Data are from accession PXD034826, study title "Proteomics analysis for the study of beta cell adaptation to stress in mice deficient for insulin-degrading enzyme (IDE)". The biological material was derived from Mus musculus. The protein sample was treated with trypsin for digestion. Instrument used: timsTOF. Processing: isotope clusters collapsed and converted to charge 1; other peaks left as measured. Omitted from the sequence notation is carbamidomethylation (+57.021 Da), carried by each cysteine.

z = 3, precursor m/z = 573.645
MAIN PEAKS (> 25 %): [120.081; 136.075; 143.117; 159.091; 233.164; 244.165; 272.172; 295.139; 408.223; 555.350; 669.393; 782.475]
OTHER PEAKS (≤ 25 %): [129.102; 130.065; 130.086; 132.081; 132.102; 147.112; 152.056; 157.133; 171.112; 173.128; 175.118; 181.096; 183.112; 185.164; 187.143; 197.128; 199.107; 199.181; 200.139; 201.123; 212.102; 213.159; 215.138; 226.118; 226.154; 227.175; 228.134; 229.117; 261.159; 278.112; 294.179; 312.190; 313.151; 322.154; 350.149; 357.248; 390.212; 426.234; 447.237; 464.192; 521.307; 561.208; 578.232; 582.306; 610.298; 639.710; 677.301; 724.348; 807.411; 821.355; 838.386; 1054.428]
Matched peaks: [(147.112, "y1"), (244.165, "y2"), (357.248, "y3"), (555.350, "y5"), (669.393, "y6"), (782.475, "y7"), (261.159, "b2"), (447.237, "b3"), (610.298, "b4"), (724.348, "b5"), (838.386, "b6"), (129.102, "y1-H2O"), (130.086, "y1-NH3"), (226.154, "y2-H2O"), (821.355, "b6-NH3"), (233.164, "a2"), (582.306, "a4"), (171.112, "internal PT-CO"), (181.096, "internal PT-H2O"), (185.164, "internal VI-CO"), (187.143, "internal TL-CO"), (197.128, "internal TL-H2O"), (199.107, "internal PT"), (200.139, "internal IN-CO"), (212.102, "internal NP"), (213.159, "internal VI"), (215.138, "internal TL"), (228.134, "internal IN"), (278.112, "internal YN"), (294.179, "internal PTL-H2O"), (295.139, "internal NPT-H2O"), (312.190, "internal PTL"), (313.151, "internal NPT"), (322.154, "internal WY-CO"), (350.149, "internal WY"), (426.234, "internal INPT"), (464.192, "internal WYN"), (578.232, "internal WYNN"), (120.081, "Imm-F"), (136.075, "Imm-Y"), (159.091, "Imm-W")]
Sequence: FIWYNNVINPTLPK
Match probability: 99%
Other candidates: none
Modified residues: none | Chemical formula: C84H123N19O20 | Bonds covered: 11 of 13 | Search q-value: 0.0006 | Organism: Mus musculus | Residues whose order the peaks leave open: F1-I2, P10-T11